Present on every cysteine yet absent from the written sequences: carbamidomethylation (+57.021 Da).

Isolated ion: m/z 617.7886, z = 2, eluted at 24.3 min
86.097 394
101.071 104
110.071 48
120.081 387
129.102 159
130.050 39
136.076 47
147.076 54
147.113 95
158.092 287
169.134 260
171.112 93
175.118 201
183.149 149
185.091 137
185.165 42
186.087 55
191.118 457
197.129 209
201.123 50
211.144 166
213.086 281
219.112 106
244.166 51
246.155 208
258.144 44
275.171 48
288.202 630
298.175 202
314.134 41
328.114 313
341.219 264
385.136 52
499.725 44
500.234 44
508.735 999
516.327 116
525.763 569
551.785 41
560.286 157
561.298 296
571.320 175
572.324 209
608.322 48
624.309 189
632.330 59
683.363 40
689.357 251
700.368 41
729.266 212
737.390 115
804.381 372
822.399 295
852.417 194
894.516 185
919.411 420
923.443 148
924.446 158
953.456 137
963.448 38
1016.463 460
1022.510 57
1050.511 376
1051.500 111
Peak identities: 86.097 [L/I immonium], 120.081 [F immonium], 158.092 [y1-NH3], 175.118 [y1], 185.091 [PD-CO internal], 186.087 [GAG internal], 191.118 [a2], 213.086 [PD internal], 219.112 [b2], 288.202 [y2], 328.114 [PDD internal], 385.136 [PDDG internal], 499.725 [y10-H2O 2+], 508.735 [y10 2+], 561.298 [y5], 632.330 [y6], 689.357 [y7], 804.381 [y8], 919.411 [y9], 1016.463 [y10]
Candidate sequences:
1. AFPDDGAGTDLR | confident, 99%
Chemical formula: C52H79N15O20 | Calculated mass: 1233.5626 Da | Precursor mass error: +0.1 ppm | Intensity explained: 51% | Taxon: Nezara viridula | Observed mass: 1233.563 Da | Residues whose order the peaks leave open: A1-F2, G8-D10

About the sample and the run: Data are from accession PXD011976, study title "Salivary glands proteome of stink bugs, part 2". The biological material was derived from Nezara viridula. Sample details: material: salivary glands; sex and stage: mature female; extract: soluble protein extract, trypsin digest. enzyme=trypsin. Recorded on Q Exactive Plus.